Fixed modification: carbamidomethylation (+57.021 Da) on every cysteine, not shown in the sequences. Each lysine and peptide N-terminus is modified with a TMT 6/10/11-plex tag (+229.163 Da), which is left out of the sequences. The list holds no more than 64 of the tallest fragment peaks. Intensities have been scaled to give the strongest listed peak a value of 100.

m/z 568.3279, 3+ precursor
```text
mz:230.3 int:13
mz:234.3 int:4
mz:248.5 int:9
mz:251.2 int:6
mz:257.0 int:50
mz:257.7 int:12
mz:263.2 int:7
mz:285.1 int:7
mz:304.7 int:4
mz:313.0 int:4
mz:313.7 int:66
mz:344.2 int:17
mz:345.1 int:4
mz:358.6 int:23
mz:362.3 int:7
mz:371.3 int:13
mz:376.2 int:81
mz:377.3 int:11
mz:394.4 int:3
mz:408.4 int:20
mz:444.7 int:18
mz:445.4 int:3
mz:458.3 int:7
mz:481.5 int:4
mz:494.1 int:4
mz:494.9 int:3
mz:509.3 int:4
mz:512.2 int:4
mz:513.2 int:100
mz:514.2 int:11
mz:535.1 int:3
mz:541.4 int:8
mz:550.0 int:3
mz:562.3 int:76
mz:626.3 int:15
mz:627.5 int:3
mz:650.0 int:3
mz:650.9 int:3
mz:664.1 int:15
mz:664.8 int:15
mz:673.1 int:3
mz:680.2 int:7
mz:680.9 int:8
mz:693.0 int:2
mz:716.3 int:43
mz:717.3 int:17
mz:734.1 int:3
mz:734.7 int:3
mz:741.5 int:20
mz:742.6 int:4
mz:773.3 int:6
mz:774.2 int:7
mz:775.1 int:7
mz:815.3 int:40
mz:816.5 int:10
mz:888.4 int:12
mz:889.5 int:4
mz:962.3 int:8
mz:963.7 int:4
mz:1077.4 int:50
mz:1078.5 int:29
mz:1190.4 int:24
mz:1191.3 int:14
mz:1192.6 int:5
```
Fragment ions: 376.2: y1 +K | 513.2: y2 +H | 257.0: y2++ | 626.3: y3 +I | 313.7: y3++ | 741.5: y4 +D | 371.3: y4++ | 888.4: y5 +F | 444.7: y5++ | 494.1: y6++ +V | 344.2: b1 +N | 716.3: b4 +PQF | 358.6: b4++ | 815.3: b5 +V | 408.4: b5++ | 962.3: b6 +F | 1077.4: b7 +D | 664.8: b9++ +IH | 562.3: prec-H2O+++ | 377.3: y1 isotope | 514.2: y2 isotope | 627.5: y3 isotope | 717.3: b4 isotope | 742.6: y4 isotope | 816.5: b5 isotope | 889.5: y5 isotope | 1078.5: b7 isotope
Sequence: NPQFVFDIHK, 99%
Formula: C75[13C]8H125N17[15N]2O19 | Theoretical neutral mass: 1701.9608 Da | Precursor error: +0.6 ppm | Share of listed intensity explained: 77% | Cleavages seen: 7 of 9 | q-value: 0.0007 | Observed mass: 1701.962 Da | Stretches of unproven order: P2-F4

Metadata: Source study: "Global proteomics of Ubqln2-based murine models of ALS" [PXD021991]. Species listed for the study: Homo sapiens and Mus musculus. The sample: material: hippocampus; tmt channels: Ubqln2 knockout and wild type littermates mixed; method: TMT10-plex SPS-MS3, Orbitrap Fusion; fraction: 3. The peptides come from proteins digested with trypsin. The fragmentation method was CID. Fragments were measured at unit resolution, so match them within 0.5 m/z.